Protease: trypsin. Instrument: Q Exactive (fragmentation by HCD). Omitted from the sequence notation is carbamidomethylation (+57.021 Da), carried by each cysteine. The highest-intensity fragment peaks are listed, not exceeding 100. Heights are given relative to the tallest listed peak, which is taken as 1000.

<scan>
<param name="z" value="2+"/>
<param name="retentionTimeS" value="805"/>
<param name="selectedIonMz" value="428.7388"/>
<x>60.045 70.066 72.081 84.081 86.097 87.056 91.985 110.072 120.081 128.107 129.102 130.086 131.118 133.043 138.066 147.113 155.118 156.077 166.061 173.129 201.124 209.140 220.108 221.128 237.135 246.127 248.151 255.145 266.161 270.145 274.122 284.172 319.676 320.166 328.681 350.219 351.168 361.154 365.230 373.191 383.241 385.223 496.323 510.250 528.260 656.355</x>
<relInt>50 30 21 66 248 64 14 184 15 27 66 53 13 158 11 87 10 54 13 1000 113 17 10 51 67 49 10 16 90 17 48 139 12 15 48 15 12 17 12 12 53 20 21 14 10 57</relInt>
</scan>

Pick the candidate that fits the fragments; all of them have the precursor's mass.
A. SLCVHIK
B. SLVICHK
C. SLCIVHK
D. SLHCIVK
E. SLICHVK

C; SLCIVHK. Matches among the b and y ions: 7 for A, 6 for B, 9 for C, 5 for D and 6 for E.

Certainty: very high, 99%
Fragment assignments:
m/z 60.045: a1+
m/z 72.081: immonium V
m/z 84.081: immonium K-NH3
m/z 86.097: immonium L/I
m/z 110.072: immonium H
m/z 129.102: y1-H2O+
m/z 130.086: y1-NH3+
m/z 133.043: immonium C(cam)
m/z 147.113: y1+
m/z 173.129: a2+
m/z 201.124: b2+
m/z 209.140: int. VH-CO
m/z 237.135: int. VH
m/z 246.127: int. LC-CO
m/z 266.161: y2-H2O+
m/z 274.122: int. LC
m/z 284.172: y2+
m/z 320.166: y5-NH3++
m/z 328.681: y5++
m/z 350.219: int. IVH
m/z 361.154: b3+
m/z 365.230: y3-H2O+
m/z 373.191: int. CIV
m/z 383.241: y3+
m/z 385.223: y6++
m/z 496.323: y4+
m/z 510.250: int. CIVH
m/z 656.355: y5+